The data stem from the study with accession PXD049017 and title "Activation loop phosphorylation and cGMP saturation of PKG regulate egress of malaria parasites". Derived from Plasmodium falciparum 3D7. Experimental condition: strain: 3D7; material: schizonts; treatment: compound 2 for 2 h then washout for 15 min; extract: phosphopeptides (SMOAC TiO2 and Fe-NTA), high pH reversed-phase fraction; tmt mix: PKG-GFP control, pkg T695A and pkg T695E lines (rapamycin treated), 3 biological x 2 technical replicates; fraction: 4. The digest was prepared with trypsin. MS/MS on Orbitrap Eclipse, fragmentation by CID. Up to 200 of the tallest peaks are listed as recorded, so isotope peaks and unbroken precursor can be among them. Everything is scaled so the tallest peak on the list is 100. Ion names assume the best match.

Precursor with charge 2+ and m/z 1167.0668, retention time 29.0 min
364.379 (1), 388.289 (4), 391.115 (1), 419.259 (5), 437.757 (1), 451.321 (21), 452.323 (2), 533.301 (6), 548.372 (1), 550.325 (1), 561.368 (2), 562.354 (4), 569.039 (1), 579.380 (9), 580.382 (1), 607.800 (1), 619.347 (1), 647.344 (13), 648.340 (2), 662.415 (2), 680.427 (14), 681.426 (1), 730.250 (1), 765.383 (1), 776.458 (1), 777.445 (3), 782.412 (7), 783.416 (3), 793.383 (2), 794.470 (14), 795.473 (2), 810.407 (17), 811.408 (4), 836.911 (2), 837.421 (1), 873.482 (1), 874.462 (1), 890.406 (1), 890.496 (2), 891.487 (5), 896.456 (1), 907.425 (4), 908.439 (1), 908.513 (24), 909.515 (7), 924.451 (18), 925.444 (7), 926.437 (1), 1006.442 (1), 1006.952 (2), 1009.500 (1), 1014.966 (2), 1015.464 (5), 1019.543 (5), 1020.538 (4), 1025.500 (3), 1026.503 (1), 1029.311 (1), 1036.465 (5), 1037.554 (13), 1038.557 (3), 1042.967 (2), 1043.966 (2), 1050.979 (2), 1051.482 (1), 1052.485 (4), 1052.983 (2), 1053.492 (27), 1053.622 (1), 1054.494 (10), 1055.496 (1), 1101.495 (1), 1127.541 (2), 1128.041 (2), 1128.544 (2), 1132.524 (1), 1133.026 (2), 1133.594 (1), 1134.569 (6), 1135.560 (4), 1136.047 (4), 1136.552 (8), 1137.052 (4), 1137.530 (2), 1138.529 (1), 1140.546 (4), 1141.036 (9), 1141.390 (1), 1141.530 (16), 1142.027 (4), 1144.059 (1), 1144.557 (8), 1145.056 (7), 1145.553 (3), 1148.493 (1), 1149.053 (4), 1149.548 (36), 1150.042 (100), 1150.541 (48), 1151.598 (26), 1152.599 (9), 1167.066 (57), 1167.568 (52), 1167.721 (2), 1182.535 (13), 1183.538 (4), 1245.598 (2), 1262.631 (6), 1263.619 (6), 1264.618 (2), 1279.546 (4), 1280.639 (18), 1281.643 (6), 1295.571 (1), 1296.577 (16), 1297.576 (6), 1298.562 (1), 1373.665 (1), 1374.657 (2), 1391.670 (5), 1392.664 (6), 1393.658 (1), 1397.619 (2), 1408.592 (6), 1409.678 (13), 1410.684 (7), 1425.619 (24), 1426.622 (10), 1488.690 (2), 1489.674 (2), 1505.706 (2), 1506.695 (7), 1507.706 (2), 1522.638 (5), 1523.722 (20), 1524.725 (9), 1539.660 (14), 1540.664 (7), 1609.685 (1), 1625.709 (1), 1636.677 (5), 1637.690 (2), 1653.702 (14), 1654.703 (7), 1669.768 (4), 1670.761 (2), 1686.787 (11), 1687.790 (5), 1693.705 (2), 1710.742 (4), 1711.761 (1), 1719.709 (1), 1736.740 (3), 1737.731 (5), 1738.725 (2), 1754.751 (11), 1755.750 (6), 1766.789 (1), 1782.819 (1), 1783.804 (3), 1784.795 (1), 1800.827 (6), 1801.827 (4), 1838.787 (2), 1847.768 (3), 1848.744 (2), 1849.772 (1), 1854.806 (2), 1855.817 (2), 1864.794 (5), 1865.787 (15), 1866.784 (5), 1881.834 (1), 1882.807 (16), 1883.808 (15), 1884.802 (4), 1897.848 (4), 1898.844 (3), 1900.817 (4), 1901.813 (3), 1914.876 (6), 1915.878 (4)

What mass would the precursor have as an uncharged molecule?
Mass (neutral) 2332.119 Da, computed as (m/z − 1.00728) × 2.

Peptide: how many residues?
The peptide has 14 residues.

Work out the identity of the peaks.
prec++	1167.066
prec++ 13C	1167.568
b6+	1053.492
y7+	1151.598
y5+	908.513
b9+	1425.619
y1+	451.321
y10+	1523.722
y8+	1280.639
b5+	924.451
b4+	810.407
b13+	1882.807
b8+	1296.577
b13-NH3+	1865.787
b13+ 13C	1883.808
y3+	680.427
b10+	1539.660
y4+	794.470
b11+	1653.702
y9+	1409.678
b3+	647.344
y6+	1037.554
b7+	1182.535
b12+	1754.751
y11+	1686.787
b6+ 13C	1054.494
b9+ 13C	1426.622
y7+ 13C	1152.599
y10+ 13C	1524.725
y2+	579.380
y10-NH3+	1506.695
b10+ 13C	1540.664
b11+ 13C	1654.703
y5+ 13C	909.515
a4+	782.412
y9+ 13C	1410.684
y8+ 13C	1281.643
y13+	1914.876
b2+	533.301
y9-NH3+	1392.664
y7-NH3+	1134.569
b8+ 13C	1297.576
y8-NH3+	1263.619
b9-NH3+	1408.592
y12+	1800.827
b12+ 13C	1755.750
y8-H2O+	1262.631
b10-NH3+	1522.638
b6-NH3+	1036.465
y6-H2O+	1019.543
b12-NH3+	1737.731
b1+	419.259
b13-NH3+ 13C	1866.784
b11-NH3+	1636.677
y5-NH3+	891.487
y9-H2O+	1391.670
y11+ 13C	1687.790
b13-H2O+	1864.794
y13-NH3+	1897.848
y2-NH3+	562.354
y13+ 13C	1915.878
y12+ 13C	1801.827
b8-NH3+	1279.546
b7+ 13C	1183.538
b4+ 13C	811.408
b5-NH3+	907.425
y11-NH3+	1669.768
b13+ 13C2	1884.802
y6-H2O+ 13C	1020.538
y6+ 13C	1038.557
b12-H2O+	1736.740
a4+ 13C	783.416
a6+	1025.500
y12-NH3+	1783.804
y13-NH3+ 13C	1898.844
y4-NH3+	777.445
b11-NH3+ 13C	1637.690
y4+ 13C	795.473
y10-NH3+ 13C	1507.706
y10-H2O+	1505.706
y2-H2O+	561.368
a9+	1397.619
b12-NH3+ 13C	1738.725
a13+	1854.806
y3-H2O+	662.415
b4-NH3+	793.383
y8-NH3+ 13C	1264.618
y1+ 13C	452.323
a13+ 13C	1855.817
y5-H2O+	890.496
y11-NH3+ 13C	1670.761
y12-NH3+ 13C	1784.795
a3+	619.347
y12-H2O+	1782.819
y3+ 13C	681.426
y4-H2O+	776.458
a5+	896.456
y7-H2O+	1133.594
y9-NH3+ 13C	1393.658
a11+	1625.709
a6+ 13C	1026.503
y2+ 13C	580.382
b6+ 13C2	1055.496

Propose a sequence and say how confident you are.
(+304.21)-NNNYNEENENNTQK(+304.21), almost certain